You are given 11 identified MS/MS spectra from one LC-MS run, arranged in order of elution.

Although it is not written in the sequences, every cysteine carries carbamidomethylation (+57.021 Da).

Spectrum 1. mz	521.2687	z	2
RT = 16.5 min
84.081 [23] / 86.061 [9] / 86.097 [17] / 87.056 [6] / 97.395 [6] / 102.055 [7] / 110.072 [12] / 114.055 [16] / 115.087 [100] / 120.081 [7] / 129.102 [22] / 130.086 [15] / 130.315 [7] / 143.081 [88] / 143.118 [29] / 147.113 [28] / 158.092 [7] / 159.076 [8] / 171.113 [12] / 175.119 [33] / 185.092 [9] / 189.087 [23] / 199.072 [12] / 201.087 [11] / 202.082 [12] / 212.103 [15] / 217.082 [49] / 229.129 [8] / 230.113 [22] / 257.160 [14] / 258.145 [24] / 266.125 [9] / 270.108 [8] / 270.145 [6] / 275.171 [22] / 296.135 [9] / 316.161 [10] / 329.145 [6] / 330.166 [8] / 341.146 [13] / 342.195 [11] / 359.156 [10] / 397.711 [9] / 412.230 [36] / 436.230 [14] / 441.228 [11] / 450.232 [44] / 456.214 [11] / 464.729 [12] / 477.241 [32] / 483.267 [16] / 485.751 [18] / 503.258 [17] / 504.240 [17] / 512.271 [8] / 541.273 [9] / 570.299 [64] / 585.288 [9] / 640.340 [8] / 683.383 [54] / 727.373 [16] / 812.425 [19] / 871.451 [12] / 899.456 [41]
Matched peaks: 147.113 [y1+ +K] | 275.171 [y2+ +Q] | 412.230 [y3+ +H] | 483.267 [y4+ +A] | 570.299 [y5+ +S] | 683.383 [y6+ +L] | 342.195 [y6++] | 812.425 [y7+ +E] | 899.456 [y8+ +S] | 450.232 [y8++] | 485.751 [y9++ +A] | 143.081 [b2+ +AA] | 230.113 [b3+ +S] | 359.156 [b4+ +E] | 129.102 [y1-H2O+] | 130.086 [y1-NH3+] | 257.160 [y2-H2O+] | 258.145 [y2-NH3+] | 397.711 [y7-H2O++] | 441.228 [y8-H2O++] | 477.241 [y9-NH3++] | 212.103 [b3-H2O+] | 341.146 [b4-H2O+] | 115.087 [a2+] | 159.076 [internal AS] | 189.087 [internal SE-CO] | 199.072 [internal SE-H2O] | 217.082 [internal SE] | 266.125 [internal HQ] | 296.135 [internal SAH] | 330.166 [internal SEL] | 84.081 [K-NH3 immonium] | 86.097 [L/I immonium] | 102.055 [E immonium] | 110.072 [H immonium]
Top candidate: AASELSAHQK
Confidence: 99%
Lower-ranked matches: -
Formula: C43H72N14O16
Error: -2.1 ppm
Intensity explained: 73%
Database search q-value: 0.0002
Protein match: Proteasome subunit alpha type (PLOB_00048151, A0ABN8N4F5)
Order not fixed by the main ion series: none

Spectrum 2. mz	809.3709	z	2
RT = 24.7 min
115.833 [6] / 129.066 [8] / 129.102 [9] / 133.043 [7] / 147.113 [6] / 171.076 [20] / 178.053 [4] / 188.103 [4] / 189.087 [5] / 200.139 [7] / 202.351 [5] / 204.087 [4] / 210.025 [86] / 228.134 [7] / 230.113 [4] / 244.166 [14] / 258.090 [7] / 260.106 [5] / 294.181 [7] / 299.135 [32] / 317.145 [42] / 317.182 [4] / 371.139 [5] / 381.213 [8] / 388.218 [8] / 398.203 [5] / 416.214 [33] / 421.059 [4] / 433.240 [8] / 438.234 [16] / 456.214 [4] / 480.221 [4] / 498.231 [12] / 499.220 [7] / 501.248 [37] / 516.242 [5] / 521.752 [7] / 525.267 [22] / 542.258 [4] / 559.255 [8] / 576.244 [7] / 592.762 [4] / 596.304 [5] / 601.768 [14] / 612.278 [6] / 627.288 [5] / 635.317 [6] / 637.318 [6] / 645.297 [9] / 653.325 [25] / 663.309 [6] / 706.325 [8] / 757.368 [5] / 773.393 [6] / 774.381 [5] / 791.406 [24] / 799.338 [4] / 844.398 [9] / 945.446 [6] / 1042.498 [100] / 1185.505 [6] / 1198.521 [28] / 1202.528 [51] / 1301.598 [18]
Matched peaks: 147.113 [y1+ +K] | 244.166 [y2+ +P] | 501.248 [y4+ +PC] | 757.368 [y6+ +QQ] | 844.398 [y7+ +S] | 945.446 [y8+ +T] | 1042.498 [y9+ +P] | 521.752 [y9++] | 1202.528 [y10+ +C] | 601.768 [y10++] | 1301.598 [y11+ +V] | 189.087 [b2+ +ST] | 317.145 [b3+ +Q] | 416.214 [b4+ +V] | 576.244 [b5+ +C] | 129.102 [y1-H2O+] | 612.278 [y5-NH3+] | 1185.505 [y10-NH3+] | 592.762 [y10-H2O++] | 706.325 [y12-H2O++] | 171.076 [b2-H2O+] | 299.135 [b3-H2O+] | 398.203 [b4-H2O+] | 388.218 [a4+] | 200.139 [internal QV-CO] | 228.134 [internal QV] | 230.113 [internal TQ] | 258.090 [internal CP] | 260.106 [internal VC] | 542.258 [internal PTSQQ] | 133.043 [C(cam) immonium]
Top candidate: STQVCPTSQQPCPK
Confidence: 99%
Lower-ranked matches: -
Formula: C65H108N20O24S2
Error: -0.9 ppm
Intensity explained: 58%
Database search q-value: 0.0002
Order not fixed by the main ion series: S1-T2, P11-C12

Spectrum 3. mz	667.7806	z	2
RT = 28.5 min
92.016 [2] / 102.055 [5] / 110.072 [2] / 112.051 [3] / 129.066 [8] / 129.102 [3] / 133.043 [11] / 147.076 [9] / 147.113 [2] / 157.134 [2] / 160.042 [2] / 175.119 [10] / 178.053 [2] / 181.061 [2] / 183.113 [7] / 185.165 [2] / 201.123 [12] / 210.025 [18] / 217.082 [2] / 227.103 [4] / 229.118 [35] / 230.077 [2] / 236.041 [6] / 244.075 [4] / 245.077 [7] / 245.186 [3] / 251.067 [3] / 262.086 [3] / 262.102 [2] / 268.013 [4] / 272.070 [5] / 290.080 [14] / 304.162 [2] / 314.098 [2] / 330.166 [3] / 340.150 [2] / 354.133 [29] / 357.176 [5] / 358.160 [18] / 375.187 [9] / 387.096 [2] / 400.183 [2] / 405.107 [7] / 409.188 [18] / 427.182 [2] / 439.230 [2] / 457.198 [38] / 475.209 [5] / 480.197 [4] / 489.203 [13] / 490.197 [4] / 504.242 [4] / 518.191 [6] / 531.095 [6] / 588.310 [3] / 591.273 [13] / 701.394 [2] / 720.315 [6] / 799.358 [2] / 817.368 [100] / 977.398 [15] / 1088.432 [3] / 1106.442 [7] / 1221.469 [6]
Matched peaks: 175.119 [y1+ +R] | 304.162 [y2+ +E] | 504.242 [y4+ +EA] | 591.273 [y5+ +S] | 720.315 [y6+ +E] | 817.368 [y7+ +P] | 409.188 [y7++] | 977.398 [y8+ +C] | 489.203 [y8++] | 1106.442 [y9+ +E] | 1221.469 [y10+ +D] | 229.118 [b2+ +LD] | 358.160 [b3+ +E] | 518.191 [b4+ +C] | 799.358 [y7-H2O+] | 400.183 [y7-H2O++] | 480.197 [y8-H2O++] | 1088.432 [y9-H2O+] | 340.150 [b3-H2O+] | 201.123 [a2+] | 330.166 [a3+] | 490.197 [a4+] | 217.082 [internal ES] | 227.103 [internal PE] | 245.077 [internal DE] | 262.086 [internal EC-CO] | 272.070 [internal EC-H2O] | 290.080 [internal EC] | 387.096 [internal DEC-H2O] | 405.107 [internal DEC] | 102.055 [E immonium] | 133.043 [C(cam) immonium]
Top candidate: LDECPESEAER
Confidence: 99%
Lower-ranked matches: -
Formula: C52H83N15O24S
Error: +0.8 ppm
Intensity explained: 65%
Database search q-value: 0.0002
Order not fixed by the main ion series: E8-A9

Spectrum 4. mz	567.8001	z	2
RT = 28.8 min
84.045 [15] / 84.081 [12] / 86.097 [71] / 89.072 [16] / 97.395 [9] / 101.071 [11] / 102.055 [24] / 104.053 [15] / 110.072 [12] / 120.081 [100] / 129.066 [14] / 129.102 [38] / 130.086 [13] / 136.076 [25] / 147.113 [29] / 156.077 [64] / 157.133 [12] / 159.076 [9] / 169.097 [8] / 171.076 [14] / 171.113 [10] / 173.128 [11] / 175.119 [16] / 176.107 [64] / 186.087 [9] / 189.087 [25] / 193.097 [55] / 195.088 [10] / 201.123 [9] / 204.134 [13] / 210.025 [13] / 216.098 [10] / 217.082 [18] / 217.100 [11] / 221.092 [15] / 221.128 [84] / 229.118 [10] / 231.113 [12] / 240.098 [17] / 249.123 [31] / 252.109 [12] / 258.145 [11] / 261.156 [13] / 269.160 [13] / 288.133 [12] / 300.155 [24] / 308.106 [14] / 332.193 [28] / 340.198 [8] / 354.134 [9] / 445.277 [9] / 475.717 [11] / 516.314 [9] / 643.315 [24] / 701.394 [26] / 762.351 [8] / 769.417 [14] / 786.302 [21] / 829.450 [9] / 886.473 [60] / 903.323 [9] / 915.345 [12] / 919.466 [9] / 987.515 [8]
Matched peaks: 147.113 [y1+ +K] | 261.156 [y2+ +N] | 332.193 [y3+ +A] | 445.277 [y4+ +I] | 516.314 [y5+ +A] | 701.394 [y7+ +GQ] | 829.450 [y9+ +GA] | 886.473 [y10+ +G] | 987.515 [y11+ +T] | 249.123 [b2+ +FT] | 129.102 [y1-H2O+] | 130.086 [y1-NH3+] | 231.113 [b2-H2O+] | 288.133 [b3-H2O+] | 221.128 [a2+] | 186.087 [internal GGA] | 216.098 [internal TGG] | 84.045 [Q-NH3 immonium] | 84.081 [K-NH3 immonium] | 86.097 [L/I immonium] | 101.071 [Q immonium] | 120.081 [F immonium]
Top candidate: FTGGAGQAIANK
Confidence: 99%
Lower-ranked matches: -
Formula: C49H79N15O16
Error: +2.4 ppm
Intensity explained: 46%
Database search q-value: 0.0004
Protein match: EGF-like domain-containing protein (PLOB_00000925, A0ABN8N6V8)
Order not fixed by the main ion series: G4-A5, G6-Q7

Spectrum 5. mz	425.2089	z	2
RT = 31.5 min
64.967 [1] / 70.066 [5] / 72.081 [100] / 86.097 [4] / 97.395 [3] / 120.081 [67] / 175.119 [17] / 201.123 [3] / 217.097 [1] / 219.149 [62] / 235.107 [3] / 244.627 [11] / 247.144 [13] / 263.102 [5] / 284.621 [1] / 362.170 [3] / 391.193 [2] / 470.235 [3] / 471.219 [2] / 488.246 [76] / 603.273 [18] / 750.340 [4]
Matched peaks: 175.119 [y1+ +R] | 391.193 [y3+ +TD] | 488.246 [y4+ +P] | 244.627 [y4++] | 603.273 [y5+ +D] | 750.340 [y6+ +F] | 247.144 [b2+ +VF] | 362.170 [b3+ +D] | 470.235 [y4-H2O+] | 471.219 [y4-NH3+] | 219.149 [a2+] | 235.107 [internal FD-CO] | 263.102 [internal FD] | 70.066 [P immonium] | 72.081 [V immonium] | 120.081 [F immonium]
Top candidate: VFDPTDR
Confidence: 99%
Lower-ranked matches: -
Formula: C37H56N10O13
Error: +0.5 ppm
Intensity explained: 97%
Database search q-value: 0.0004
Protein match: Uncharacterized protein (PLOB_00033580, A0ABN8NZN7)
Order not fixed by the main ion series: T5-D6

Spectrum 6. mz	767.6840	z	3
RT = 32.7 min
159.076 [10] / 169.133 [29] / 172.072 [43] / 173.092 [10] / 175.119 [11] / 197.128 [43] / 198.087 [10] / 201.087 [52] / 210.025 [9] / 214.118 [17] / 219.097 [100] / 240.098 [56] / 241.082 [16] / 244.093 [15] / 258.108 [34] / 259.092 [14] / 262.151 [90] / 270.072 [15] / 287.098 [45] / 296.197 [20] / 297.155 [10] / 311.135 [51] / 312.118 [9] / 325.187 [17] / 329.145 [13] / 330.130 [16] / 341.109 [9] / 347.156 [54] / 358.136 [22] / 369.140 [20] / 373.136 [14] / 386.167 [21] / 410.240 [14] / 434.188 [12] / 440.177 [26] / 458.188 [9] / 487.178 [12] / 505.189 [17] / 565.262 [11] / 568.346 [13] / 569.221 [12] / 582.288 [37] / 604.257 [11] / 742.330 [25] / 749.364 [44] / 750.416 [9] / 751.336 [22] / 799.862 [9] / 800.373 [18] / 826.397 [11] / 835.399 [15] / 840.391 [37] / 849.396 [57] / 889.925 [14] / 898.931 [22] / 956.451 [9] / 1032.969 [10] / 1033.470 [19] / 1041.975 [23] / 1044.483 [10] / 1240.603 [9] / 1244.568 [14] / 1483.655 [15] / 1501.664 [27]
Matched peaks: 219.097 [y2+ +AE] | 505.189 [y5+ +NGD] | 604.257 [y6+ +V] | 800.373 [y8+ +PV] | 258.108 [b2+ +EQ] | 329.145 [b3+ +A] | 458.188 [b4+ +E] | 1501.664 [b13+] | 751.336 [b13++] | 799.862 [b14++ +P] | 849.396 [b15++ +V] | 898.931 [b16++ +V] | 1041.975 [b19++ +NGD] | 201.087 [y2-H2O+] | 373.136 [y4-H2O+] | 487.178 [y5-H2O+] | 240.098 [b2-H2O+] | 241.082 [b2-NH3+] | 311.135 [b3-H2O+] | 312.118 [b3-NH3+] | 440.177 [b4-H2O+] | 569.221 [b5-H2O+] | 1483.655 [b13-H2O+] | 742.330 [b13-H2O++] | 840.391 [b15-H2O++] | 889.925 [b16-H2O++] | 1032.969 [b19-H2O++] | 1033.470 [b19-NH3++] | 169.133 [internal PV-CO] | 172.072 [internal NG] | 197.128 [internal PV] | 214.118 [internal VN] | 244.093 [internal GDA] | 259.092 [internal EE] | 287.098 [internal NGD] | 296.197 [internal PVV] | 330.130 [internal AEE] | 358.136 [internal NGDA] | 386.167 [internal VNGD] | 410.240 [internal PVVN] | 582.288 [internal PVVNGD]
Top candidate: EQAEEEKKEEEAAPVVNGDAE
Confidence: 90%
Lower-ranked matches: -
Formula: C94H149N25O42
Error: +0.4 ppm
Intensity explained: 72%
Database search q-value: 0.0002
Protein match: Failed axon connections protein (PLOB_00025530, A0ABN8NQE3)
Order not fixed by the main ion series: E1-Q2, E5-A13, N17-D19, A20-E21

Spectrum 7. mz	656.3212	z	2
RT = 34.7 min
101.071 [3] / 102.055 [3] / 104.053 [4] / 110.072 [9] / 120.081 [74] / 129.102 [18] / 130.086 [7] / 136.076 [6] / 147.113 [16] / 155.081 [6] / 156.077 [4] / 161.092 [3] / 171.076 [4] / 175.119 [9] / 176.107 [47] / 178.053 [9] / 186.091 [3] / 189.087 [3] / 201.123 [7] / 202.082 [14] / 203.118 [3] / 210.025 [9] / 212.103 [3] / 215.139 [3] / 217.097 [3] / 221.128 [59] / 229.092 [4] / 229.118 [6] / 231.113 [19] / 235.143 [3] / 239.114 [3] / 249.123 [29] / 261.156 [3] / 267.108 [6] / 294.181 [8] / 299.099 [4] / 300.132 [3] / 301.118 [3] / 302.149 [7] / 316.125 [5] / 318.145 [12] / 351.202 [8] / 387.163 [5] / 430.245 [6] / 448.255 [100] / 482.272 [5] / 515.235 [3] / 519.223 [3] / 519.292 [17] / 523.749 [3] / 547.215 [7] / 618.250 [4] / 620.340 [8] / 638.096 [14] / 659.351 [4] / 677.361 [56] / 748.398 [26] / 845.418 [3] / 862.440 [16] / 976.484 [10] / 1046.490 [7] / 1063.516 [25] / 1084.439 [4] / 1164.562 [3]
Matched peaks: 147.113 [y1+ +K] | 294.181 [y2+ +F] | 351.202 [y3+ +G] | 448.255 [y4+ +P] | 519.292 [y5+ +A] | 620.340 [y6+ +T] | 677.361 [y7+ +G] | 748.398 [y8+ +A] | 862.440 [y9+ +N] | 976.484 [y10+ +N] | 1063.516 [y11+ +S] | 1164.562 [y12+ +T] | 249.123 [b2+ +FT] | 129.102 [y1-H2O+] | 130.086 [y1-NH3+] | 430.245 [y4-H2O+] | 659.351 [y7-H2O+] | 845.418 [y9-NH3+] | 1046.490 [y11-NH3+] | 523.749 [y11-NH3++] | 231.113 [b2-H2O+] | 318.145 [b3-H2O+] | 547.215 [b5-NH3+] | 618.250 [b6-NH3+] | 221.128 [a2+] | 155.081 [internal PG] | 161.092 [internal TS-CO] | 171.076 [internal TS-H2O] | 189.087 [internal TS] | 202.082 [internal SN] | 229.092 [internal NN] | 300.132 [internal NNA] | 302.149 [internal PGF] | 316.125 [internal SNN] | 387.163 [internal SNNA] | 120.081 [F immonium]
Top candidate: FTSNNAGTAPGFK
Confidence: 99%
Lower-ranked matches: -
Formula: C58H86N16O19
Error: +1.8 ppm
Intensity explained: 77%
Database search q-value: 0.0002
Protein match: Sushi, von Willebrand factor type A, EGF and pentraxin domain-containing protein 1-like (PLOB_00021381, A0ABN8NLK2)
Order not fixed by the main ion series: none

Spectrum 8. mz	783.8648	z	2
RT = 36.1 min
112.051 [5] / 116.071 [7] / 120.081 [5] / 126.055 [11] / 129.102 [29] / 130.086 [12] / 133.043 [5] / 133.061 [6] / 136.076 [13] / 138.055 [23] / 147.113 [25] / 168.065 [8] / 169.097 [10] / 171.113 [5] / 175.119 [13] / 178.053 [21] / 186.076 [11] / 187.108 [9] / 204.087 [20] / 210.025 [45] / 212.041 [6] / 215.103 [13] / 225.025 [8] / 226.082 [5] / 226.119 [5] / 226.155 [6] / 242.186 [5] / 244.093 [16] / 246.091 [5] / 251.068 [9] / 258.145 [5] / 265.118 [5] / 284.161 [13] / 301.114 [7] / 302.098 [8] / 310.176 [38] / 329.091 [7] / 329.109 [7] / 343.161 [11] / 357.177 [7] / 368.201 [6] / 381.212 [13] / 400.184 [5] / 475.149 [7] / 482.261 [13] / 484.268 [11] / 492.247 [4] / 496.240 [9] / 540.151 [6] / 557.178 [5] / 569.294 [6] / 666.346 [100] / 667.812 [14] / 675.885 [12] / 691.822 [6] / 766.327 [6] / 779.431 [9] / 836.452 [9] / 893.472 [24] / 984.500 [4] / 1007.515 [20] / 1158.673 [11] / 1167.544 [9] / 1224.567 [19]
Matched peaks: 147.113 [y1+ +K] | 310.176 [y2+ +Y] | 381.212 [y3+ +A] | 482.261 [y4+ +T] | 569.294 [y5+ +S] | 666.346 [y6+ +P] | 779.431 [y7+ +L] | 836.452 [y8+ +G] | 893.472 [y9+ +G] | 1007.515 [y10+ +N] | 1167.544 [y11+ +C] | 1224.567 [y12+ +G] | 215.103 [b2+ +VD] | 343.161 [b3+ +Q] | 400.184 [b4+ +G] | 129.102 [y1-H2O+] | 130.086 [y1-NH3+] | 667.812 [y13-H2O++] | 187.108 [a2+] | 171.113 [internal GL] | 244.093 [internal DQ] | 301.114 [internal DQG] | 357.177 [internal PSTA] | 133.043 [C(cam) immonium] | 136.076 [Y immonium]
Top candidate: VDQGCNGGLPSTAYK
Confidence: 99%
Lower-ranked matches: -
Formula: C65H103N19O24S
Error: +0.4 ppm
Intensity explained: 54%
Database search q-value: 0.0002
Protein match: Uncharacterized protein (PLOB_00031855, A0ABN8NWY7)
Order not fixed by the main ion series: V1-D2

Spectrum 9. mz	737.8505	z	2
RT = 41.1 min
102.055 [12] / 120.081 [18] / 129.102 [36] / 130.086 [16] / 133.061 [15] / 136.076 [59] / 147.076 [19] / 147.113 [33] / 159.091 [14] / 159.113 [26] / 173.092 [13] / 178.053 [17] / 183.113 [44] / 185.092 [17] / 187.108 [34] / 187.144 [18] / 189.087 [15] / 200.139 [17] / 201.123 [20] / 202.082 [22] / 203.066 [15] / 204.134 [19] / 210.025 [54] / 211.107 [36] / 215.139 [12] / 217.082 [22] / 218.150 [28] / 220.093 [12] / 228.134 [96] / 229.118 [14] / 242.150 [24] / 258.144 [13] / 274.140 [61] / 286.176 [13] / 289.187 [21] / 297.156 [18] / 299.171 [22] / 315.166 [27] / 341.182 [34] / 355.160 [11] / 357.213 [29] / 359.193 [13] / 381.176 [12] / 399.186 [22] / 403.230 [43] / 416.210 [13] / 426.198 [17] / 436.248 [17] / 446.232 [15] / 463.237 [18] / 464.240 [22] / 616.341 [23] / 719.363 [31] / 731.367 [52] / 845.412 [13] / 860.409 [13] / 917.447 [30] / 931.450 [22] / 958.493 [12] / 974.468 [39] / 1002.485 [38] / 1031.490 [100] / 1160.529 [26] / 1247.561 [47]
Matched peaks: 147.113 [y1+ +K] | 218.150 [y2+ +A] | 289.187 [y3+ +A] | 403.230 [y4+ +N] | 616.341 [y6+ +NV] | 731.367 [y7+ +D] | 917.447 [y8+ +W] | 974.468 [y9+ +G] | 1031.490 [y10+ +G] | 1160.529 [y11+ +E] | 1247.561 [y12+ +S] | 228.134 [b2+ +LN] | 315.166 [b3+ +S] | 129.102 [y1-H2O+] | 130.086 [y1-NH3+] | 201.123 [y2-NH3+] | 211.107 [b2-NH3+] | 297.156 [b3-H2O+] | 426.198 [b4-H2O+] | 200.139 [a2+] | 189.087 [internal SE-CO] | 202.082 [internal NS] | 217.082 [internal SE] | 102.055 [E immonium] | 159.091 [W immonium]
Top candidate: LNSEGGWDNVNAAK
Confidence: 99%
Lower-ranked matches: -
Formula: C62H95N19O23
Error: +1.1 ppm
Intensity explained: 48%
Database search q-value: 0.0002
Protein match: Uncharacterized protein (PLOB_00021014, A0ABN8RKC8)
Order not fixed by the main ion series: L1-N2, N9-V10

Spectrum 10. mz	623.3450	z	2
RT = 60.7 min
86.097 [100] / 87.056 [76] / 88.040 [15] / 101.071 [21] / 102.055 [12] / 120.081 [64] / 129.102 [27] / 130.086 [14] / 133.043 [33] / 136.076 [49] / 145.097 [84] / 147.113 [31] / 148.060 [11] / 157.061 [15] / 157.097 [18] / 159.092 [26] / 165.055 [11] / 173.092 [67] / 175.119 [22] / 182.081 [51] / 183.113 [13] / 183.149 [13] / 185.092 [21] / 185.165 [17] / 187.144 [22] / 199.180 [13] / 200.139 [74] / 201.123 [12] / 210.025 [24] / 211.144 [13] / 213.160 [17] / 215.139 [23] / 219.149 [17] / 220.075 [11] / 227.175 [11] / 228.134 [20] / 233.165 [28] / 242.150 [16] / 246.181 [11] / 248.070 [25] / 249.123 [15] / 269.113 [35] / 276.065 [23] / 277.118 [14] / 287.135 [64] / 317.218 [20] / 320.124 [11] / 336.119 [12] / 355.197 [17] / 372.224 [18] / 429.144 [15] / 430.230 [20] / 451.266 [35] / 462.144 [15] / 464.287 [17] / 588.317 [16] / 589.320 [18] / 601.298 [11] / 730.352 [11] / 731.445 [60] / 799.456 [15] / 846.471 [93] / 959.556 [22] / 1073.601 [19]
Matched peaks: 147.113 [y1+ +K] | 246.181 [y2+ +V] | 317.218 [y3+ +A] | 464.287 [y4+ +F] | 731.445 [y7+ +GPL] | 846.471 [y8+ +D] | 959.556 [y9+ +I] | 1073.601 [y10+ +N] | 173.092 [b2+ +TA] | 287.135 [b3+ +N] | 129.102 [y1-H2O+] | 130.086 [y1-NH3+] | 145.097 [a2+] | 86.097 [L/I immonium] | 87.056 [N immonium] | 88.040 [D immonium] | 120.081 [F immonium]
Top candidate: TANIDGPLFAVK
Confidence: 99%
Lower-ranked matches: -
Formula: C57H92N14O17
Error: -0.8 ppm
Intensity explained: 45%
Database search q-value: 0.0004
Protein match: FAM124 domain-containing protein (PLOB_00022907, A0ABN8NLV3)
Order not fixed by the main ion series: T1-A2, G6-L8

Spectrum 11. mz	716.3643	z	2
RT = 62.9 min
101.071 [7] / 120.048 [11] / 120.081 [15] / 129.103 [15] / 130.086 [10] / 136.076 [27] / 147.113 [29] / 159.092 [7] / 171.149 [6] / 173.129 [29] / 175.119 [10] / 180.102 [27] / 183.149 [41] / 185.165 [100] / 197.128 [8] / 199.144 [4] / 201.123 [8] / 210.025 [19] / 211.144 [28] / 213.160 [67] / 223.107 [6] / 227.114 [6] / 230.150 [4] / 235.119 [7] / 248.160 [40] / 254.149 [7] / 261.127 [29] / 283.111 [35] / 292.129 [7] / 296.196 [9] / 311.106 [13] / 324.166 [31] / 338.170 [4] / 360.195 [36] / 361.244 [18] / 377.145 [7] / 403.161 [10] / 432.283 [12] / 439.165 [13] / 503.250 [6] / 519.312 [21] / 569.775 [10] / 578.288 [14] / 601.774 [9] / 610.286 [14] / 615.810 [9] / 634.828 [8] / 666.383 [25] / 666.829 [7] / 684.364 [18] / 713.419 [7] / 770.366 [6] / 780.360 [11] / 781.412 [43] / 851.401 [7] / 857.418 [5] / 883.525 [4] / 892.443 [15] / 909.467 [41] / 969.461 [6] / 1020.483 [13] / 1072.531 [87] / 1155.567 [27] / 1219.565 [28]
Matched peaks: 147.113 [y1+ +K] | 248.160 [y2+ +T] | 361.244 [y3+ +L] | 432.283 [y4+ +A] | 519.312 [y5+ +S] | 666.383 [y6+ +F] | 781.412 [y7+ +D] | 909.467 [y8+ +Q] | 1072.531 [y9+ +Y] | 1219.565 [y10+ +M(ox)] | 610.286 [y10++] | 666.829 [y11++ +L] | 213.160 [b2+ +VL] | 360.195 [b3+ +M(ox)] | 129.103 [y1-H2O+] | 130.086 [y1-NH3+] | 230.150 [y2-H2O+] | 892.443 [y8-NH3+] | 1155.567 [y10-CH4SO+] | 578.288 [y10-CH4SO++] | 601.774 [y10-NH3++] | 634.828 [y11-CH4SO++] | 296.196 [b3-CH4SO+] | 185.165 [a2+] | 684.364 [precursor-CH4SO++] | 261.127 [internal LM(ox)] | 283.111 [internal M(ox)Y-CO] | 292.129 [internal YQ] | 311.106 [internal M(ox)Y] | 439.165 [internal M(ox)YQ] | 101.071 [Q immonium] | 120.081 [F immonium] | 136.076 [Y immonium]
Top candidate: VLM(ox)YQDFSALTK
Confidence: 99%
Lower-ranked matches: -
Formula: C65H102N14O20S
Error: +1.7 ppm
Intensity explained: 70%
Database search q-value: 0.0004
Order not fixed by the main ion series: none

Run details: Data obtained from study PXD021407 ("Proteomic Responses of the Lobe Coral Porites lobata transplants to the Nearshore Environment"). Taxonomy: Porites lobata. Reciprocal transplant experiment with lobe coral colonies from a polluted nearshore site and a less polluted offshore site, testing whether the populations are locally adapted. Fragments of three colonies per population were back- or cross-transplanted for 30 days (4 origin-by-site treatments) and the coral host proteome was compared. For digestion, trypsin was used. Acquisition: HCD on Q Exactive.